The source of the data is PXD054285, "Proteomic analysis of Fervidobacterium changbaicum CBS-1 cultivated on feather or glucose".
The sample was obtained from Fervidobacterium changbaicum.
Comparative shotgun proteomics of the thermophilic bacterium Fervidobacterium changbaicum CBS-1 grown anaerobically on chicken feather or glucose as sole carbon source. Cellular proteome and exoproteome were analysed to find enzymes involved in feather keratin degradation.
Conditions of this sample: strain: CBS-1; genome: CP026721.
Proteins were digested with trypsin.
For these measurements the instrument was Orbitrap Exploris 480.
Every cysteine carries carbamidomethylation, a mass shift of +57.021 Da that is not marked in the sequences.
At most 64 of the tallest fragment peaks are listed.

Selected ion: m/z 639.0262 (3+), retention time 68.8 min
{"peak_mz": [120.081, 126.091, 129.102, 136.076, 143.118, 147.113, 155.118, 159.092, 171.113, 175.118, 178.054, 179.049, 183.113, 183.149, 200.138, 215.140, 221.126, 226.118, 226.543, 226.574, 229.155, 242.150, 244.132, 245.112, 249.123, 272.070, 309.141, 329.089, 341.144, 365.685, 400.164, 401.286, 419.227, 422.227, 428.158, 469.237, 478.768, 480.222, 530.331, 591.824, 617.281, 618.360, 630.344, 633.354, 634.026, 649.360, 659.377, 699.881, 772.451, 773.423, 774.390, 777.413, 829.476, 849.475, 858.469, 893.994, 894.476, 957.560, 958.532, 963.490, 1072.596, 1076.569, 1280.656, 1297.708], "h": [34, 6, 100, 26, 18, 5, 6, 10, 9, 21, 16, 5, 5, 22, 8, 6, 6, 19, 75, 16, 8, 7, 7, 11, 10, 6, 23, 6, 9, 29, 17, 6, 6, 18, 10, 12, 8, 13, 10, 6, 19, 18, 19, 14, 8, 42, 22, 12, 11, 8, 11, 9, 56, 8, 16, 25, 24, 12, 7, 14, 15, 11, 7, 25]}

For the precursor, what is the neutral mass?
The value is 1914.057 Da, the product of (m/z − 1.00728) and 3.

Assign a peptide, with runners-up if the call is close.
KAGLFTPQDKGIEELLR, probability 99%

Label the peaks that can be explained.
{"b3-18^2": 120.08, "y1": 175.12, "b2-17": 183.11, "b2": 200.14, "internal-AGL": 242.15, "internal-PQD": 341.14, "y3": 401.29, "internal-GLFT": 419.23, "internal-PQDK": 469.24, "y4": 530.33, "y10-18^2": 591.82, "b6": 618.36, "precursor-17^3": 633.35, "y11^2": 649.36, "y5": 659.38, "y12^2": 699.88, "y6": 772.45, "y13^2": 773.42, "y7": 829.48, "y15-18^2": 849.48, "y15^2": 858.47, "y16^2": 893.99, "y8": 957.56, "y9": 1072.60, "y11": 1297.71}

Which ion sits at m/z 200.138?
The annotation at m/z 200.138 is b2, which stands for the first 2 residues (KA), charge 1+.

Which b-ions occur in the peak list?
b2 and b6.

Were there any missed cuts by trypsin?
Cleavage did not occur after K1 and K10; the total is 2.